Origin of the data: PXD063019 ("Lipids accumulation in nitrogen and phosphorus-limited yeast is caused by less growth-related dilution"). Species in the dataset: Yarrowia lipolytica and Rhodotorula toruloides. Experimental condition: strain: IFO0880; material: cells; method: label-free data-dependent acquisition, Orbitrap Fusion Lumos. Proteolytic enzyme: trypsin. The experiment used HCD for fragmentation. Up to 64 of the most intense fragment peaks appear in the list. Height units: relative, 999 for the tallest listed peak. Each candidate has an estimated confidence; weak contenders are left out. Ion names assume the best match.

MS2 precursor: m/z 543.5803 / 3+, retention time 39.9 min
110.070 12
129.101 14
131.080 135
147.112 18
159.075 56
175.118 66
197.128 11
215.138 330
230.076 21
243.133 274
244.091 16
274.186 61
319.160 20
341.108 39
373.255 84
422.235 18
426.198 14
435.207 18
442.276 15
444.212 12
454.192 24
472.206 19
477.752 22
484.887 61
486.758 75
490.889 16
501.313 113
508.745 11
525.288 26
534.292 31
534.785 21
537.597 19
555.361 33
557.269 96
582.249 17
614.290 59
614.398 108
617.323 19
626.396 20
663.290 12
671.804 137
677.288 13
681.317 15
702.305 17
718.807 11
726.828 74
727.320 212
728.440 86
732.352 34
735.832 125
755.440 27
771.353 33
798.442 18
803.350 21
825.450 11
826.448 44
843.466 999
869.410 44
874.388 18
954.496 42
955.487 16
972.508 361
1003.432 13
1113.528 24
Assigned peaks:
727.320  y13-NH3^2+
671.804  y12^2+
131.080  a2
735.832  y13^2+
557.269  y10^2+
726.828  y13-H2O^2+
614.290  y11^2+
159.075  b2
869.410  y8
732.352  y7
771.353  y14^2+
1113.528  y10
319.160  y3
617.323  y6
147.112  y1
435.207  y8^2+
490.889  y13^3+
426.198  y8-H2O^2+
129.101  y1-H2O
663.290  y12-NH3^2+
110.070  immonium H
508.745  y9^2+
Likeliest peptide: SAQDNPFHDANLGDK (99%)
Mods: none; Share of listed intensity explained: 27%; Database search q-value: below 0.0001; Peptide ends: one end was not made by the enzyme